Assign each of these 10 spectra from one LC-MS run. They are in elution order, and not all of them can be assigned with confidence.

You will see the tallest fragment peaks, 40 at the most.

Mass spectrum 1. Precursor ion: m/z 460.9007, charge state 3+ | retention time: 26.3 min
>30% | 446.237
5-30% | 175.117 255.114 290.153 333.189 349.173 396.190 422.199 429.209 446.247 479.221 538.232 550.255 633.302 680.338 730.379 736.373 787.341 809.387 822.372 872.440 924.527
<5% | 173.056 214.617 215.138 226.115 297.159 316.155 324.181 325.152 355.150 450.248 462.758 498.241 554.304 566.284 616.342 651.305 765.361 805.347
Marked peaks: y4 at 446.237, b10 at 822.372, y4-NH3 at 429.209, y1 at 175.117, b7 at 550.255, y3 at 333.189, b8-H2O at 633.302, y7 at 730.379, b5 at 422.199, y6 at 616.342, b10-NH3 at 805.347, b8 at 651.305, b9 at 765.361, y4-H2O²⁺ at 214.617, b4 at 325.152
Candidate: GPP[Oxidation]GPAGTNGIP[Oxidation]GTR
Confidence: 70%
Could also be: none
Neutral mass: 1379.680 Da

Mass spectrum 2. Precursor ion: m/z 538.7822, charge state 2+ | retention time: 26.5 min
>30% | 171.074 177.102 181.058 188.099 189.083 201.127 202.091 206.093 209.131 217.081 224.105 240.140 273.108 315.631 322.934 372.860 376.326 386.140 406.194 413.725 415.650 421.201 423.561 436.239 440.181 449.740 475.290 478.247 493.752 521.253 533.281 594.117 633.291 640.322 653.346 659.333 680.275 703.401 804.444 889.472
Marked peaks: y8 at 804.444, y5 at 475.290, y7 at 703.401
Candidate: SGQTLDTLGGK
Confidence: 75%
Could also be: none
Neutral mass: 1075.550 Da

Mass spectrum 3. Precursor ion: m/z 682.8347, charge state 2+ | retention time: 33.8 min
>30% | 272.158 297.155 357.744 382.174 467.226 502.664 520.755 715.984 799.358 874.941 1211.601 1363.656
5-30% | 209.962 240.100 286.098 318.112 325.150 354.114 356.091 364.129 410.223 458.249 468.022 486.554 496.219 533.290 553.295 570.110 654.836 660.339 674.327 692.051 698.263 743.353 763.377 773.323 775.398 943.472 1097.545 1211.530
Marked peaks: y10²⁺ at 520.755, a4 at 297.155, parent-NH3²⁺ at 674.327, y11 at 1097.545, y9 at 943.472, b4 at 325.150
Candidate: GPP[Oxidation]GPP[Oxidation]GPP[Oxidation]GPSFR
Confidence: 20%
Could also be: GPP[Oxidation]GPP[Oxidation]GP[Oxidation]PGPSFR, probability 10%
The peaks do not settle the modification site.
Neutral mass: 1363.655 Da

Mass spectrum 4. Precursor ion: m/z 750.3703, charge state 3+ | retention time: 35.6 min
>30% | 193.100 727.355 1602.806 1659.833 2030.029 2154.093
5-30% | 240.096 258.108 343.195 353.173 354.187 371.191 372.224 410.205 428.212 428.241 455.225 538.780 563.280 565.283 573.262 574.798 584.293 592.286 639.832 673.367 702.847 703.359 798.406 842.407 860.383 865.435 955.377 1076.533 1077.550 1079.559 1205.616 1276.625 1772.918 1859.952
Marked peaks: b8-H2O at 727.355, a2 at 193.100, y12²⁺ at 538.780, y13-H2O²⁺ at 565.283, y12 at 1076.533, y4 at 372.224, b6-H2O at 573.262
Candidate: GYP[Oxidation]GSIGPTGAAGAP[Oxidation]GPHGSVGPAGK
Confidence: 30%
Could also be: none
Neutral mass: 2248.089 Da

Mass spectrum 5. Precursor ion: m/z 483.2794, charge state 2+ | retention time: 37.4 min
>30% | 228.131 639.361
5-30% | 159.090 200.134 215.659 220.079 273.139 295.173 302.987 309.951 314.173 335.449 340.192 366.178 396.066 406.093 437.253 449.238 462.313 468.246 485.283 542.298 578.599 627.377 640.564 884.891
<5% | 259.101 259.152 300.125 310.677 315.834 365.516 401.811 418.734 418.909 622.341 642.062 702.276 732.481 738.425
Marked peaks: y7 at 639.361, b3 at 228.131, y6 at 542.298, y5 at 485.283, PGGPG internal at 366.178, y8 at 738.425, y7-NH3 at 622.341
Candidate: GGLVPGGPGVR
Confidence: 85%
Could also be: none
Formula: C42H72N14O12
Precursor mass error: -1.2 ppm
Neutral mass: 964.544 Da
Cleavage: one end was not made by the enzyme

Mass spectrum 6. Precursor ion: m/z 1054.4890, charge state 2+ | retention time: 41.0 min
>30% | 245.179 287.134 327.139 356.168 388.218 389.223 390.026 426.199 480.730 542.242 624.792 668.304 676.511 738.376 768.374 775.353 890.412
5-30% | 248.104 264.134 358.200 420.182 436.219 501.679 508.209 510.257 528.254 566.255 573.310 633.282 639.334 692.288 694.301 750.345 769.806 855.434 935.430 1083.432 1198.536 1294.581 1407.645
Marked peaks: nothing assigned
Candidate: no reliable match
Neutral mass: 2106.963 Da

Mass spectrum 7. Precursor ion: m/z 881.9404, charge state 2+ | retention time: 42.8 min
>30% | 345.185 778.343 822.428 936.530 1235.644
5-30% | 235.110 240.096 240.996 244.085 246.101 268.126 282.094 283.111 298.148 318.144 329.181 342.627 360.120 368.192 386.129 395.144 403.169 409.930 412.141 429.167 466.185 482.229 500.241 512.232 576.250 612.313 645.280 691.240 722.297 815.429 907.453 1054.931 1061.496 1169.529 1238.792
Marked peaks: y13 at 1235.644, y10 at 936.530, b5 at 429.167, b5-NH3 at 412.141
Candidate: AGDQGVP[Oxidation]GEP[Oxidation]GAVGPLGPR
Confidence: 30%
Could also be: AGDQGVP[Oxidation]GEPGAVGPLGP[Oxidation]R, probability 10%
The peaks do not settle the modification site.
Neutral mass: 1761.866 Da

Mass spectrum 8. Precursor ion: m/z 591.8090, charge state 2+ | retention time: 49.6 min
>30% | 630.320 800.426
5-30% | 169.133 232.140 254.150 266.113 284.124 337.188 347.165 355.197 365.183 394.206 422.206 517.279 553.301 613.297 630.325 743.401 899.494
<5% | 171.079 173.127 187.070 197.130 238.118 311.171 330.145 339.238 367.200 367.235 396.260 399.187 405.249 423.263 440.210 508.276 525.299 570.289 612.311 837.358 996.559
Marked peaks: nothing assigned
Candidate: SVQAHRNQSR
Confidence: 30%
Could also be: none
Neutral mass: 1181.603 Da

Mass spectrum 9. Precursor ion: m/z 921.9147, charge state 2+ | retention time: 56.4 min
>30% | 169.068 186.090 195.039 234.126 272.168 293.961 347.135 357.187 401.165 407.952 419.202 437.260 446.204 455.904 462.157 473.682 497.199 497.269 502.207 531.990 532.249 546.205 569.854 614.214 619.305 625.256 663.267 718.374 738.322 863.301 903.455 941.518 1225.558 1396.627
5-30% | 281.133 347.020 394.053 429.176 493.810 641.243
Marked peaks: y8 at 903.455, y6 at 718.374, y12 at 1396.627, b2 at 186.090, y5 at 619.305
Candidate: ANNFDNTYGQVSEDLR
Confidence: 80%
Could also be: none
Neutral mass: 1841.815 Da

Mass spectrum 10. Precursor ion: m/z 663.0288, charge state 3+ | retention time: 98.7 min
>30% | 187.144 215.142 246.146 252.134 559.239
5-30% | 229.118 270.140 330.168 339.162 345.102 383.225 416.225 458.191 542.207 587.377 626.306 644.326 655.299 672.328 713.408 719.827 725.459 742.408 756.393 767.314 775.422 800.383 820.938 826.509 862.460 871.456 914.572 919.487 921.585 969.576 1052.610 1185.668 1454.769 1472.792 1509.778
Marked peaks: a2 at 187.144, b5 at 559.239, y2 at 246.146, b2 at 215.142, b3 at 330.168, y2-NH3 at 229.118, b16²⁺ at 871.456, b15²⁺ at 820.938, a6 at 644.326, b17-NH3²⁺ at 919.487, LDND internal at 458.191, b6 at 672.328, b6-NH3 at 655.299, b5-NH3 at 542.207, b16-H2O²⁺ at 862.460
Candidate: TLDNDIMLIKLSSPVTLN
Confidence: 75%
Could also be: none
Neutral mass: 1986.065 Da

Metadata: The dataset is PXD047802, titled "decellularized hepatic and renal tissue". The sample was sourced from Mus musculus. Enzyme: trypsin. MS/MS acquired on impact II.